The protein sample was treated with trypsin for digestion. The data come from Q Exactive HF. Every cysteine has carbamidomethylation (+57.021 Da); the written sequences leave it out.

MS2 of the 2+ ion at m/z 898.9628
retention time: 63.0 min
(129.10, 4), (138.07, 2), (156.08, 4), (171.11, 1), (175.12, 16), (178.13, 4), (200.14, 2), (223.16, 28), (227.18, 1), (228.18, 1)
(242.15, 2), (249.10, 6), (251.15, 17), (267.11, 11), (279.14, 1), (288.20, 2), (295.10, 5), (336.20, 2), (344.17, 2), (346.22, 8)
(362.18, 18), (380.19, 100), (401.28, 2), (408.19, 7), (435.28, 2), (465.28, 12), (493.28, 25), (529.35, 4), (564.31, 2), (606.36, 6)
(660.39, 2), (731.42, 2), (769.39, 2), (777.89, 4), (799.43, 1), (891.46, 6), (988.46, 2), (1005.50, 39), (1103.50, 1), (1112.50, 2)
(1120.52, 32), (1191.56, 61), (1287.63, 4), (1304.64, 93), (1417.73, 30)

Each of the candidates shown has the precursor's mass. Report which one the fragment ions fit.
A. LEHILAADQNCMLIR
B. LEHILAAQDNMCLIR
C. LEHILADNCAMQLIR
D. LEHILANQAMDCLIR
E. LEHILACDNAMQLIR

It is C, LEHILADNCAMQLIR. Matched b and y ions per candidate: 11 for A, 11 for B, 16 for C, 11 for D and 14 for E.

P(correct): 0.99
Peak identities:
y1+	175.12
internal HI-CO	223.16
internal QL	242.15
internal EH-H2O	249.10
internal HI	251.15
internal EH	267.11
y2+	288.20
b3-H2O+	362.18
b3+	380.19
y3+	401.28
a4+	465.28
b4+	493.28
y4+	529.35
b5+	606.36
y5+	660.39
y6+	731.42
y13-NH3++	769.39
y13++	777.89
y7+	891.46
y8-NH3+	988.46
y8+	1005.50
y9-NH3+	1103.50
y9+	1120.52
y10+	1191.56
y11-NH3+	1287.63
y11+	1304.64
y12+	1417.73